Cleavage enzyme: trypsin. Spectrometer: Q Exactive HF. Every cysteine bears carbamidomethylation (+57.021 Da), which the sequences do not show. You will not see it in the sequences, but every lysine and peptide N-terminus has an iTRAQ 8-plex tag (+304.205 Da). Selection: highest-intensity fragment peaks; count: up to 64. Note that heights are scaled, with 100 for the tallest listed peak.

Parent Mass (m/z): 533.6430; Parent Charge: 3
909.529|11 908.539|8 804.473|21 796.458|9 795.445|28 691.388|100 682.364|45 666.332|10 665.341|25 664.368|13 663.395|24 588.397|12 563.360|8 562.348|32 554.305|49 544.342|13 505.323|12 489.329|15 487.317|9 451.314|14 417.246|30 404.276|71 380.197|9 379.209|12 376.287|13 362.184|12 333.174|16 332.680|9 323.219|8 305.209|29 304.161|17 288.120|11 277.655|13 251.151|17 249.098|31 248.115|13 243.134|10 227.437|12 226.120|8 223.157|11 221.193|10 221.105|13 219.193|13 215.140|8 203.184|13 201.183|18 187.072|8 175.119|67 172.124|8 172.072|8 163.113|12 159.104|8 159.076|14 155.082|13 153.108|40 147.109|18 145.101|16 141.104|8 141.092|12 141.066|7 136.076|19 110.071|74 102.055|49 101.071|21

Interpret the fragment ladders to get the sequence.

With m/z 533.6430 and charge 3+, the precursor has a neutral mass of 1597.907 Da.

For the y series, read from the C-terminus and start from water plus a proton (19.018):
y1 175.119: +156.101 = R
y2 304.161: +129.042 = E
y3 417.246: +113.085 = L/I
y4 554.305: +137.059 = H
y5 682.364: +128.059 = Q
y6 795.445: +113.081 = L/I
y7 908.539: +113.094 = L/I
Final y -> MH+: 690.38 = a stretch that the mass alone does not identify

Reading from the N-terminal end, the b series starts at a proton (1.007):
b1 404.276: +403.269 = V with the terminal +304.21
b2 505.323: +101.047 = T
b3 562.348: +57.025 = G
b4 691.388: +129.040 = E
b5 804.473: +113.085 = L/I

It matches VTGELIQHLER, which is 1597.909 Da by calculation. Note that the steps do not separate L from I.

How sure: 0.99
Assignments: 175.119: y1; 304.161: y2; 417.246: y3; 554.305: y4; 277.655: y4++; 682.364: y5; 795.445: y6; 908.539: y7; 404.276: b1; 505.323: b2; 562.348: b3; 691.388: b4; 804.473: b5; 665.341: y5-NH3; 332.680: y5-H2O++; 333.174: y5-NH3++; 487.317: b2-H2O; 544.342: b3-H2O; 376.287: a1; 663.395: a4; 141.066: int TG-H2O; 159.076: int TG; 187.072: int GE; 215.140: int EL-CO; 223.157: int HL-CO; 243.134: int EL; 251.151: int HL; 288.120: int TGE; 379.209: int IQH; 101.071: imm(Q); 102.055: imm(E); 110.071: imm(H); 305.209: cleaved tag